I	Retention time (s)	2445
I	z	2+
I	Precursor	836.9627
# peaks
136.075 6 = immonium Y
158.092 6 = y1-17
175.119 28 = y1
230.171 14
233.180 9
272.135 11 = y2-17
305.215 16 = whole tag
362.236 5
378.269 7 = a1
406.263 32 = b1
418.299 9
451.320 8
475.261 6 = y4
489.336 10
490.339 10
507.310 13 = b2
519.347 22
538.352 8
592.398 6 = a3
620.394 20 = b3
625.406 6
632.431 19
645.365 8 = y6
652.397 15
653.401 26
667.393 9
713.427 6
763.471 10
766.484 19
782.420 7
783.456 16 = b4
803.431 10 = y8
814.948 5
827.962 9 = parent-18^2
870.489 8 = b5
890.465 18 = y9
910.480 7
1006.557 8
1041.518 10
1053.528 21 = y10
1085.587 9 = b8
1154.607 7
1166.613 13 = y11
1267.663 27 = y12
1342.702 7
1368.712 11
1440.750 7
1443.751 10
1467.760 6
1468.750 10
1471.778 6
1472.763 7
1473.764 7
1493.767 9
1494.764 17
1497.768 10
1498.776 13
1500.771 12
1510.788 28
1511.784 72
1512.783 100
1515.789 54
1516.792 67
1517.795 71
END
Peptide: (+304.21)-TTLYSGTGLSVNR (firm, 99%)
Precursor error: -0.5 ppm
Backbone bonds with an ion: 9 of 12
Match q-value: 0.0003
Protein: Phosphatase and actin regulator 2 (PHACTR2, O75167)
Protein positions: 383-395
Measured neutral mass: 1671.911 Da
Order not fixed by the main ion series: G6-T7, S10-N12

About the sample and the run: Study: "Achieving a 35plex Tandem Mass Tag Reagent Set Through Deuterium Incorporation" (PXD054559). The sample analysed here came from Homo sapiens. Digest: trypsin. Fragmentation was carried out by HCD.